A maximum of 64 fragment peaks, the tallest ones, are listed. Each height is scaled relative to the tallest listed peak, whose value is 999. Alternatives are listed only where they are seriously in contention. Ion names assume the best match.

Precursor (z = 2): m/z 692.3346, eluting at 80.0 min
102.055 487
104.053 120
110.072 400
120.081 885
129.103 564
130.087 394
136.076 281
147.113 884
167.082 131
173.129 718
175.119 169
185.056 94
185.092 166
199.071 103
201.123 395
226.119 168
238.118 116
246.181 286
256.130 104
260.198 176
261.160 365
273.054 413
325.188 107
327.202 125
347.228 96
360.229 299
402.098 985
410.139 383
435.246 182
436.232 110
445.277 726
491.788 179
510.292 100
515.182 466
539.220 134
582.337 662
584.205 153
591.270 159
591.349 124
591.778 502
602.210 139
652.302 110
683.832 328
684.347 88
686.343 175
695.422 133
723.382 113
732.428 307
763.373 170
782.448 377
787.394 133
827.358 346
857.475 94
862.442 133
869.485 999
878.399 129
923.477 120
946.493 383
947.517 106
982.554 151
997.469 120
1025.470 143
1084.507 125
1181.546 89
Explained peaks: 147.11 is y1 +K | 260.20 is y2 +L | 445.28 is y4 +GQ | 582.34 is y5 +H | 695.42 is y6 +L | 782.45 is y7 +S | 869.49 is y8 +S | 435.25 is y8++ | 491.79 is y9++ +L | 273.05 is b2 +C[+39.9949]E | 402.10 is b3 +E | 515.18 is b4 +L | 602.21 is b5 +S | 129.10 is y1-H2O | 130.09 is y1-NH3 | 584.21 is b5-H2O | 173.13 is int. LS-CO | 201.12 is int. LS | 436.23 is int. LHGQ | 102.06 is Imm-E | 110.07 is Imm-H
Assignment: C[+39.9949]EELSSLHGQLK
Probability correct: 0.75
Other candidates: another sequence or form [0.25]

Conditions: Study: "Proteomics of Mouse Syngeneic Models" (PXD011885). The sample was obtained from Mus musculus. Experimental condition: strain: EMT6; tumor type: breast cancer; extract: membrane-enriched fraction. Digest: trypsin. Note that the data were acquired on Q Exactive with HCD fragmentation.